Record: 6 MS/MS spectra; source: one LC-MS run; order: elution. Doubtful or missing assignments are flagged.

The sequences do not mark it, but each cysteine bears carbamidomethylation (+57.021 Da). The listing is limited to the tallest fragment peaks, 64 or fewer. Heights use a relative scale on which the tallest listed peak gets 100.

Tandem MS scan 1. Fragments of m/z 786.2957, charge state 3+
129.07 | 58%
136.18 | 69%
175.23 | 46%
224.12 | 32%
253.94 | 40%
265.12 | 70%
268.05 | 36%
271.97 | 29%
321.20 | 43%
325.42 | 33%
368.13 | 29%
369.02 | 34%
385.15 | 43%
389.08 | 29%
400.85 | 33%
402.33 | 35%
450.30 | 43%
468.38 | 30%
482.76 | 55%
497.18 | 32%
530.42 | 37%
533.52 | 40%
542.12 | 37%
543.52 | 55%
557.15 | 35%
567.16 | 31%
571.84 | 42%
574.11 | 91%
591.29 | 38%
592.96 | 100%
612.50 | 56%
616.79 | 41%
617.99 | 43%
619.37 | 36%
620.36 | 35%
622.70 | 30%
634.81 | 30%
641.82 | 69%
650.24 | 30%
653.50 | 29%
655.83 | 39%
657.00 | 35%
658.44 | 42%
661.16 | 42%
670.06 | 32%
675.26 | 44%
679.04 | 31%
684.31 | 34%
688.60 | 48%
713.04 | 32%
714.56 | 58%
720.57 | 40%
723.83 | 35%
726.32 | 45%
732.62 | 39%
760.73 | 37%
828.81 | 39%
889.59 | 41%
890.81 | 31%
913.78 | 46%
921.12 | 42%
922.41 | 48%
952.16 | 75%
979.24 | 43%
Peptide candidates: not identified

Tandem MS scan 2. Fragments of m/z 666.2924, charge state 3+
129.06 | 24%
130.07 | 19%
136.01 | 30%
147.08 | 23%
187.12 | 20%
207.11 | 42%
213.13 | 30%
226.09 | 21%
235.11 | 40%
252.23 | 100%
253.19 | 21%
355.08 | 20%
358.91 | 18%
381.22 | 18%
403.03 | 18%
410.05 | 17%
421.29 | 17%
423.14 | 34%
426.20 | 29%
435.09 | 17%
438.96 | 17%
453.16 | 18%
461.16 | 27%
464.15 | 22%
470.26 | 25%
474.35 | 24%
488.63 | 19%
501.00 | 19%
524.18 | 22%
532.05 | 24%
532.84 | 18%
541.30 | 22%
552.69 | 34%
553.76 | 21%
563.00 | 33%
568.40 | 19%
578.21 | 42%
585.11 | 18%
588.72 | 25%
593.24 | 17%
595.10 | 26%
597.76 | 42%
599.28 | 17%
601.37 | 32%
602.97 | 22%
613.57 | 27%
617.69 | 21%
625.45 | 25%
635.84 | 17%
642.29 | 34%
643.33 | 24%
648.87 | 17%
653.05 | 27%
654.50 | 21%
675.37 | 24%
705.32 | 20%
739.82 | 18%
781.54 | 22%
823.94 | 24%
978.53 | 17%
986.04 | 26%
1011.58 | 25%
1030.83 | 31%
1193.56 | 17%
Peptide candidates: {"HNPDIQFS[+79.9663]PTHTACYK via the M+1 peak": "65%", "HNPDIQFSPT[+79.9663]HTACYK via the M+1 peak": "20%"}
Fragment matches for the first candidate: 147.08 is y1 +K, 470.26 is y3 +CY, 541.30 is y4 +A, 642.29 is y5 +T, 252.23 is b2 +HN, 464.15 is b4 +PD, 705.32 is b6 +IQ, 563.00 is b14+++, 129.06 is y1-H2O, 1193.56 is y10-H3PO4, 235.11 is b2-NH3, 461.16 is b8-H3PO4++, 524.18 is y4-NH3 or y9-H3PO4++, 136.01 is Y immonium

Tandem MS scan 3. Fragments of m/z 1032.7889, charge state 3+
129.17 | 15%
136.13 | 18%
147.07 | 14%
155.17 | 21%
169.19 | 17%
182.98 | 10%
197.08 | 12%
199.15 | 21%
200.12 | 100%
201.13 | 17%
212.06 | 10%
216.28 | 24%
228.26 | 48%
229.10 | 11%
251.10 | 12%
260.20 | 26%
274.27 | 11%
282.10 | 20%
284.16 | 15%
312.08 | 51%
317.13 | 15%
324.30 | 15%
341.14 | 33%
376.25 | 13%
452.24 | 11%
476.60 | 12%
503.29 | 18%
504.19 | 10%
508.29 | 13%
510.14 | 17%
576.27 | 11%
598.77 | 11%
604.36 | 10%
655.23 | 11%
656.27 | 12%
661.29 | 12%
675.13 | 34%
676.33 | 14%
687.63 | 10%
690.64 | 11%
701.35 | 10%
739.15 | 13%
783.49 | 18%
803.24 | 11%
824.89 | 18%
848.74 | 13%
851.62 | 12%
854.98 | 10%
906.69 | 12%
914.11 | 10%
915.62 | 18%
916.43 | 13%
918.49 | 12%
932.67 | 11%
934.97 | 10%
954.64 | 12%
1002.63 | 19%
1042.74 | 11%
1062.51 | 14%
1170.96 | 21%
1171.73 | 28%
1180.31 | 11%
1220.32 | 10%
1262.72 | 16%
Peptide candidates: {"NLLTNTPVDYEYES[+79.9663]DAEEEQGDKDIK via the M+1 peak": "60%", "NLLTNT[+79.9663]PVDYEYESDAEEEQGDKDIK via the M+1 peak": "10%", "NLLTNTPVDYEY[+79.9663]ESDAEEEQGDKDIK via the M+1 peak": "10%"}
Fragment matches for the first candidate: 147.07 is y1 +K, 260.20 is y2 +I, 503.29 is y4 +KD, 675.13 is y6 +GD, 803.24 is y7 +Q, 918.49 is y15++, 1171.73 is y19++, 1220.32 is y20++ +P, 228.26 is b2 +NL, 341.14 is b3 +L, 129.17 is y1-H2O, 200.12 is a2, 136.13 is Y immonium, 676.33 is y6 M+1

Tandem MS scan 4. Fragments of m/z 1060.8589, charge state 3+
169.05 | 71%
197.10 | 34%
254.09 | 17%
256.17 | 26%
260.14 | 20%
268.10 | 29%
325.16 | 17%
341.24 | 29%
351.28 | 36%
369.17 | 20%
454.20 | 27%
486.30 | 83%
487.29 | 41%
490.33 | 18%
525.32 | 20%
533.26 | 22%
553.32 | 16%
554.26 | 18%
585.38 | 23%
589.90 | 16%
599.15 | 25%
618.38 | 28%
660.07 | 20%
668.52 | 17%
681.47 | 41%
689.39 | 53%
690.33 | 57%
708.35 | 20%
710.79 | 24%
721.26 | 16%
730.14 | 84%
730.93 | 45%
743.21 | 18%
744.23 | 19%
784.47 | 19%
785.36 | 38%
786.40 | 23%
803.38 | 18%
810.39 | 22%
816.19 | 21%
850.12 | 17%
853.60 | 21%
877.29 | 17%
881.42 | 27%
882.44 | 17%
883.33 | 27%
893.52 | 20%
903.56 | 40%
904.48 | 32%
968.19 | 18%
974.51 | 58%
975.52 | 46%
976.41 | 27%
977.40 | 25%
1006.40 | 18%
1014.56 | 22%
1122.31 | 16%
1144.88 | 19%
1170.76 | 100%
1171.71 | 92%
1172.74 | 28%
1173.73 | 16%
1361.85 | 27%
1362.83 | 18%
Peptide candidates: {"TATISAES[+79.9663]PPPLQYNAPPSYNDTVVPLTR via the M+1 peak": "30%", "TATIS[+79.9663]AESPPPLQYNAPPSYNDTVVPLTR via the M+1 peak": "20%", "TAT[+79.9663]ISAESPPPLQYNAPPSYNDTVVPLTR via the M+1 peak": "20%", "T[+79.9663]ATISAESPPPLQYNAPPSYNDTVVPLTR via the M+1 peak": "15%"}
Fragment matches for the first candidate: 486.30 is y4, 585.38 is y5 +V, 785.36 is y7 +TV, 1014.56 is y9 +ND, 1361.85 is y12 +PSY, 681.47 is y12++, 730.14 is y13++ +P, 968.19 is y17++, 256.17 is b3-H2O, 369.17 is b4-H2O, 743.21 is b8-H3PO4, 786.40 is y7 M+1, 1362.83 is y12 M+1

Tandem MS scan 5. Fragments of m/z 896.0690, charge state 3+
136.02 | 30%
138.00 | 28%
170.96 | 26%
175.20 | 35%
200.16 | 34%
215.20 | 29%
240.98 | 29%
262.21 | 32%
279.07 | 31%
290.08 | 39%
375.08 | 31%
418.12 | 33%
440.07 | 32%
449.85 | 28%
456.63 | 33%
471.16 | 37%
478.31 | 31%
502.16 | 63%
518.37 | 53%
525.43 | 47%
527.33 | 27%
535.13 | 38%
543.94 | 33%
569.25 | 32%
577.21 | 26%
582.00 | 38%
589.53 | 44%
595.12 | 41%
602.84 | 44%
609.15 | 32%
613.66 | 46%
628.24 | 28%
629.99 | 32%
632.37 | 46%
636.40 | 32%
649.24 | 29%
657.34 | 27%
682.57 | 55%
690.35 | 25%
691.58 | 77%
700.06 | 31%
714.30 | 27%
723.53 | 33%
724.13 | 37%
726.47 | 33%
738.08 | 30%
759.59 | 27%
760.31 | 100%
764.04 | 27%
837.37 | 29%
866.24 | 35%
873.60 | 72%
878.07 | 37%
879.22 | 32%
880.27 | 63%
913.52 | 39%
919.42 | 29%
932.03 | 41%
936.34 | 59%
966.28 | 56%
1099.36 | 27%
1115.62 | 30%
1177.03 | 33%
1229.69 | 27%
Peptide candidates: {"T[+79.9663]PSNDELVYDELNNQINEVQDR via the M+1 peak": "80%", "TPS[+79.9663]NDELVYDELNNQINEVQDR via the M+1 peak": "20%"}
Fragment matches for the first candidate: 175.20 is y1 +R, 290.08 is y2 +D, 418.12 is y3 +Q, 760.31 is y6 +NEV, 1115.62 is y9 +NQI, 1229.69 is y10 +N, 279.07 is b2 +T[+79.9663]P, 595.12 is b5 +SND, 724.13 is b6 +E, 837.37 is b7 +L, 936.34 is b8 +V, 1099.36 is b9 +Y, 628.24 is y5-H2O, 577.21 is b5-H2O, 136.02 is Y immonium

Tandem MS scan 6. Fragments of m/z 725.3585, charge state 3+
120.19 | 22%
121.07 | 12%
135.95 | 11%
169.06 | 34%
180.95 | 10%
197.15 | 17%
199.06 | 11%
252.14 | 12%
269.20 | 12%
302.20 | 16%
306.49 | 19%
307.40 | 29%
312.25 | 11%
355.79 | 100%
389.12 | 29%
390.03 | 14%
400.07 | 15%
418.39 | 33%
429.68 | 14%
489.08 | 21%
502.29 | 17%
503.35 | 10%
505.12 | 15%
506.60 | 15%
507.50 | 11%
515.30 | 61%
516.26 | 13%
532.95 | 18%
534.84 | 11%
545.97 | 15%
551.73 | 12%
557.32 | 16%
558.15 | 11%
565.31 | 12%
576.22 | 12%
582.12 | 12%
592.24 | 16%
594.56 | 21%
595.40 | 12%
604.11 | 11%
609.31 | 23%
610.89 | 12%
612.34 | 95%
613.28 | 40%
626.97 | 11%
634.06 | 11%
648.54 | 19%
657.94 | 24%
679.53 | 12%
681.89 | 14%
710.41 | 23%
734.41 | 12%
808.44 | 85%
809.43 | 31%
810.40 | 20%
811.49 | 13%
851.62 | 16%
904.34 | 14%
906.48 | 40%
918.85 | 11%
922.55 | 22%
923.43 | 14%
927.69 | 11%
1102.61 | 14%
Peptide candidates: {"YPYQLSVAPTFPVPPSSS[+79.9663]R via the M+1 peak": "45%", "YPYQLSVAPTFPVPPSS[+79.9663]SR via the M+1 peak": "20%", "YPYQLSVAPTFPVPPS[+79.9663]SSR via the M+1 peak": "20%"}
Fragment matches for the first candidate: 516.26 is y4, 613.28 is y5 +P, 710.41 is y6 +P, 355.79 is y6++, 809.43 is y7 +V, 906.48 is y8 +P, 851.62 is b7, 922.55 is b8 +A, 418.39 is y4-H3PO4, 515.30 is y5-H3PO4, 612.34 is y6-H3PO4, 808.44 is y8-H3PO4, 734.41 is b6-H2O, 1102.61 is b10-H2O, 120.19 is F immonium, 810.40 is y7 M+1, 923.43 is b8 M+1

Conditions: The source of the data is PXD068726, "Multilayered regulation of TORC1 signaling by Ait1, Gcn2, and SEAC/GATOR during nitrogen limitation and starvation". Sample: Saccharomyces cerevisiae. The study examines how the TORC1 regulators Ait1, Gcn2 and SEAC/GATOR tune TORC1 signalling in budding yeast as cells shift from glutamine to proline medium and then to complete nitrogen starvation. Phosphoproteomics, with total protein measured from the enrichment flow-through, is compared across mutant strains and nitrogen conditions. The protease here was trypsin. Run on Orbitrap Fusion Lumos. Expect fragment mass errors of up to 0.5 m/z.